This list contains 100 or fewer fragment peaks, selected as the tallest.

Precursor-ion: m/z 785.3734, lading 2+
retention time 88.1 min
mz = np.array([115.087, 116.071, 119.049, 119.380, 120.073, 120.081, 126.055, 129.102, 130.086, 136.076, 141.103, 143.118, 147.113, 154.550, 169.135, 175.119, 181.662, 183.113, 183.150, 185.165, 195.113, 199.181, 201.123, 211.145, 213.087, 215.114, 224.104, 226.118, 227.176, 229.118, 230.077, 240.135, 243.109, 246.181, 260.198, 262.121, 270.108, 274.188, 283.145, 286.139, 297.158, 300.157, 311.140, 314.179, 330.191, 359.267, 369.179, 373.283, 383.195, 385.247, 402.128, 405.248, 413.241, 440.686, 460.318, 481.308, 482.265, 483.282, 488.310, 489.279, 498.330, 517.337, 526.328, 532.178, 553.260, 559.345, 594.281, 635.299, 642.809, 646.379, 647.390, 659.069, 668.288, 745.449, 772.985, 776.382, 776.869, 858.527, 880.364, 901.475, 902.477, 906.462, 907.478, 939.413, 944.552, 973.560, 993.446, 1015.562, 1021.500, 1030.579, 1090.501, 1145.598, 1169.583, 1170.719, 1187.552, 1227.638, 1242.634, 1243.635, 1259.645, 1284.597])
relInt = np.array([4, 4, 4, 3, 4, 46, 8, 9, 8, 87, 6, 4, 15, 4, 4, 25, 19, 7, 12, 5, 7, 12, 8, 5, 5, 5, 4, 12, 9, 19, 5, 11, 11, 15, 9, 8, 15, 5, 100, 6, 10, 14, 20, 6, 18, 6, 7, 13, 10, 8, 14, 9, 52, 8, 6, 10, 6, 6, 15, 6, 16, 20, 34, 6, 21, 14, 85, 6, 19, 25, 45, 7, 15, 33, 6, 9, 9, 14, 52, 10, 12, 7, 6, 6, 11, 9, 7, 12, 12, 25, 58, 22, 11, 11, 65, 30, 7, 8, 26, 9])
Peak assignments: 175.12 = y1 +R; 553.26 = y4 +C[+57.0215]FA; 668.29 = y5 +D; 880.36 = y7 +PD; 440.69 = y7²⁺; 993.45 = y8 +L; 1090.50 = y9 +P; 1187.55 = y10 +P; 594.28 = y10²⁺; 1284.60 = y11 +P; 642.81 = y11²⁺; 286.14 = b3 +GDL; 383.20 = b4 +P; 902.48 = b9; 776.87 = prec-NH3²⁺; 405.25 = int LPPP; 120.08 = imm F
Best match: GDLPPPLPDDC[+57.0215]FAR, probability 99%
Mods: carbamidomethylation on C11; Chemical formula: C69H104N18O22S; Theoretical neutral mass: 1568.7293 Da; Bond coverage: 8 of 13; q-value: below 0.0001; Protein: Mycothiol S-conjugate amidase (mca, P9WJN1); Residues: 93-106; Order not fixed by the main ion series: G1-L3, P8-D9, C11-A13
Probable co-eluting peptide: YFNDGDIVEGTIVK (2+, m/z 785.40): 147.11 = y1; 246.18 = y2; 311.14 = b2; 359.27 = y3; 460.32 = y4; 517.34 = y5; 646.38 = y6; 745.45 = y7; 858.53 = y8; 973.56 = y9; 1030.58 = y10; 1259.65 = y12

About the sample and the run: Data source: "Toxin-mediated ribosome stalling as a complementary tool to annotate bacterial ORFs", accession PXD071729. Organism: Mycobacterium tuberculosis H37Rv. Digestion: trypsin. Spectrometer: Orbitrap Eclipse.